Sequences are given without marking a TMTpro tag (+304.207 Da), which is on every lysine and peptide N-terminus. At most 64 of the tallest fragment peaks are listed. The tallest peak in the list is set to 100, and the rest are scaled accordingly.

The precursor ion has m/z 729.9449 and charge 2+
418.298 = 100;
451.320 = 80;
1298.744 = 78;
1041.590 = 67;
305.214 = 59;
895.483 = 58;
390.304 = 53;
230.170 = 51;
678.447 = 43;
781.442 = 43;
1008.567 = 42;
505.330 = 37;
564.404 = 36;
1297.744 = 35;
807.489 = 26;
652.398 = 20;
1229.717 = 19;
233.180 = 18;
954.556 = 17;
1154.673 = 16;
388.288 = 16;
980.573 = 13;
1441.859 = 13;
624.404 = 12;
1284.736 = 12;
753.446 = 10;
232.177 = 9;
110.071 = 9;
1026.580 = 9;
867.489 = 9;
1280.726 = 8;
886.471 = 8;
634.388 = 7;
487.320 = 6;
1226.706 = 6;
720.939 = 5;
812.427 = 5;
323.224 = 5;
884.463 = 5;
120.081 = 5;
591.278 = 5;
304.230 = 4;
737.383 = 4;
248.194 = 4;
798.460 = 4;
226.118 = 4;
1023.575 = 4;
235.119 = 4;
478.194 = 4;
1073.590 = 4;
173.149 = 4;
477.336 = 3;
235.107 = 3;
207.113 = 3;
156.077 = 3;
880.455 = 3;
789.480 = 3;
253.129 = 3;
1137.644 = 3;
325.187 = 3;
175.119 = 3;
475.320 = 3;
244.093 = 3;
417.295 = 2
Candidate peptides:
1) ISFENLK [99%]
Mods: only the fixed ones
Chemical formula: C55[13C]14H113N11[15N]4O18
Intensity explained: 67%
Bonds covered: 6 of 6
Protein match: Cullin-5 (Cul5, Q9D5V5)
Residues: 614-620
Neutral mass: 1457.875 Da
Explained peaks: 451.320 = y1, 564.404 = y2, 678.447 = y3, 807.489 = y4, 954.556 = y5, 1041.590 = y6, 418.298 = b1, 505.330 = b2, 652.398 = b3, 781.442 = b4, 895.483 = b5, 1008.567 = b6, 789.480 = y4-18, 1023.575 = y6-18, 487.320 = b2-18, 634.388 = b3-18, 390.304 = a1, 477.336 = a2, 624.404 = a3, 753.446 = a4, 867.489 = a5, 980.573 = a6, 720.939 = prec-18^2+, 207.113 = SF-28 internal, 235.107 = SF internal, 244.093 = EN internal, 478.194 = SFEN internal, 120.081 = Imm-F, 305.214 = cleaved tag

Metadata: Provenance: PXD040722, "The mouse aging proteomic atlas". Sample: Mus musculus. The sample: strain: C57BL/6J; genotype: wild type; mixed in run: ages 6, 15, 24 and 30 months. Proteolytic enzyme: trypsin. Acquisition instrument: Orbitrap Fusion Lumos.